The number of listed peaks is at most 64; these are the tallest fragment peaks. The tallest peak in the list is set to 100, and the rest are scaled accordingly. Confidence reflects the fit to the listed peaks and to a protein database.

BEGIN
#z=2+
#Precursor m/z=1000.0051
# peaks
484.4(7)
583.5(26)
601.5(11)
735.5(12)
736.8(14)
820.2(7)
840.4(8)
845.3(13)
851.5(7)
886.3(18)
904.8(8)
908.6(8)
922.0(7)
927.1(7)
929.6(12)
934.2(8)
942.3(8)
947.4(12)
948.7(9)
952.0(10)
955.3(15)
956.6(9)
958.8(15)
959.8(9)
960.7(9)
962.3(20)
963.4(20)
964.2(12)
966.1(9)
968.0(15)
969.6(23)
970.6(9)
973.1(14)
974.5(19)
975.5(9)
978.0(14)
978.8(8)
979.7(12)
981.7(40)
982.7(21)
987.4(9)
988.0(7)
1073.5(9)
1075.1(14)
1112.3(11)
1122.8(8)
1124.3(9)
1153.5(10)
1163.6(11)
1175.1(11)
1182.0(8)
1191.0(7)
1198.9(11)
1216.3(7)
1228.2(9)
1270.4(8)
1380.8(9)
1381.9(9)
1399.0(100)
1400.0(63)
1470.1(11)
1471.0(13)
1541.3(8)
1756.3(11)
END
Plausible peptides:
* VETEAAPTQNTQLSDVAPK (confidence 99%)
Mass error: +2.5 ppm
Intensity explained: 32%
Bond coverage: 5 of 18
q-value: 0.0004
Ions assigned: b6-H2O (583.5); b6 (601.5); y14++ (735.5); y17++ (886.3); y9 (958.8); y9 isotope (959.8); y13-NH3 (1381.9); y13 (1399.0); y13 isotope (1400.0); y14 (1470.1); b14 (1471.0)

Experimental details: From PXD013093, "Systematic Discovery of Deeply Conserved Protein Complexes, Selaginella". The biological source of the sample is Selaginella moellendorffii. The sample: run type: fraction series; material: green tissue; extract: native protein extract, size exclusion chromatography; fraction: SEC fraction 06. Enzymatic digestion was performed using trypsin. Acquisition was done on Orbitrap Fusion Lumos. Fragment tolerance: 0.5 m/z.